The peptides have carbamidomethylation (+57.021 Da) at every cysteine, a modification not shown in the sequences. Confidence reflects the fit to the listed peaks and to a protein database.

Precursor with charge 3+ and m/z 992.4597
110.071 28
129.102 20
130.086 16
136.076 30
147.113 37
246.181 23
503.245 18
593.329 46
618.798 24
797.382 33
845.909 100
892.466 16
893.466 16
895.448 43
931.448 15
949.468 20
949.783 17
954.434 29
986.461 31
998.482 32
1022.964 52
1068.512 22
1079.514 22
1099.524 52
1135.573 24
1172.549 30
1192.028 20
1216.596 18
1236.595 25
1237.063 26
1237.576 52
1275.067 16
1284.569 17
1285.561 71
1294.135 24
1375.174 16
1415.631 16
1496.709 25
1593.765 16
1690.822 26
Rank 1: SSTNLEWLHGCPPPYHTFEEPSYVK (secure)
Mods: only the fixed ones; Elemental formula: C136H191N33O41S; Calculated monoisotopic mass: 2974.3596 Da; Error: -0.8 ppm; Bonds covered: 14 of 24; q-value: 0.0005; Neutral mass: 2974.357 Da; Peptide ends: one end was not made by the enzyme
Peak assignments: y1 (147.113), y2 (246.181), y5 (593.329), y8 (998.482), y9 (1099.524), y10 (1236.595), y10 2+ (618.798), y12 (1496.709), y13 (1593.765), y13 2+ (797.382), y14 (1690.822), y14 2+ (845.909), y16 2+ (954.434), y17 2+ (1022.964), y18 2+ (1079.514), y19 2+ (1172.549), y20 2+ (1237.063), b5 (503.245), b8 (931.448), b9 (1068.512), b11 (1285.561), b20 2+ (1192.028), y1-H2O (129.102), y1-NH3 (130.086), b22-H2O 2+ (1275.067), precursor-H2O 3+ (986.461), imm(H) (110.071), imm(Y) (136.076)

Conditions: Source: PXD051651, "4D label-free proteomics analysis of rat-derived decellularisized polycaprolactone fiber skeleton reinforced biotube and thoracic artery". The sample material stems from Rattus norvegicus. The sample: material: decellularized polycaprolactone fiber reinforced biotube. Digestion enzyme: trypsin. For these measurements the instrument was Orbitrap Fusion and fragmentation was done by HCD.